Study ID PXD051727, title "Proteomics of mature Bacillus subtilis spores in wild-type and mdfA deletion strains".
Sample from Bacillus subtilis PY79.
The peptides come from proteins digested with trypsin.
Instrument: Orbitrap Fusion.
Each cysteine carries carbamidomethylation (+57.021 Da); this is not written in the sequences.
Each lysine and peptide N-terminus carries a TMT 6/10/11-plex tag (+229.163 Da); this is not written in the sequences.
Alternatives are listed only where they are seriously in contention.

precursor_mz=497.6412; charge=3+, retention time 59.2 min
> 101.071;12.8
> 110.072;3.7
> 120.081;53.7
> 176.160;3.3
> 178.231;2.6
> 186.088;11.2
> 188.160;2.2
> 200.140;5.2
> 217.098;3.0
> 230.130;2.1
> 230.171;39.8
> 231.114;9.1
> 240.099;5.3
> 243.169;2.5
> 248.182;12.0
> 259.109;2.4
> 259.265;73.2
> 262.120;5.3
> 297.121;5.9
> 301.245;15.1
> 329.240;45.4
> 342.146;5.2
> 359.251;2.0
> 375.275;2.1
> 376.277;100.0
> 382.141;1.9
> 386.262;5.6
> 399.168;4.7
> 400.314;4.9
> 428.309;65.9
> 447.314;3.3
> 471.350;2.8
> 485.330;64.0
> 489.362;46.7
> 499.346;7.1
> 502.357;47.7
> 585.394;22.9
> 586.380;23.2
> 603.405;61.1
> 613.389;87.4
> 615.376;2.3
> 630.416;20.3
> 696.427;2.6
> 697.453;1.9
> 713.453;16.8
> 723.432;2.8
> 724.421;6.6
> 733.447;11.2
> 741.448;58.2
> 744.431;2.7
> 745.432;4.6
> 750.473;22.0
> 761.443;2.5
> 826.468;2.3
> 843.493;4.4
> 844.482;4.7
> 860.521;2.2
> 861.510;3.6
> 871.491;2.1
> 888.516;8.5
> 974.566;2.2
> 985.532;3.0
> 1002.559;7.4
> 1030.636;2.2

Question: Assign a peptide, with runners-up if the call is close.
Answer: VVGQQFNIK (very high)

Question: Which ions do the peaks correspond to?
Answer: 101.071 is imm Q; 120.081 is imm F; 186.088 is GQ internal; 230.171 is tag ion; 262.120 is FN internal; 301.245 is a1; 329.240 is b1; 359.251 is y1-NH3; 376.277 is y1; 400.314 is a2; 428.309 is b2; 471.350 is y2-H2O; 485.330 is b3; 489.362 is y2; 585.394 is y3-H2O; 586.380 is y3-NH3; 603.405 is y3; 613.389 is b4; 713.453 is a5; 723.432 is b5-H2O; 724.421 is b5-NH3; 733.447 is y4-NH3; 741.448 is b5; 750.473 is y4; 860.521 is a6; 861.510 is y5-NH3; 871.491 is b6-NH3; 888.516 is b6; 974.566 is a7; 985.532 is b7-NH3; 1002.559 is b7

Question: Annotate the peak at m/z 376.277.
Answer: m/z 376.277 is labelled y1, which refers to the last residue (K), charge 1+.

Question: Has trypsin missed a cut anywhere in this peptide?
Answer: No missed sites.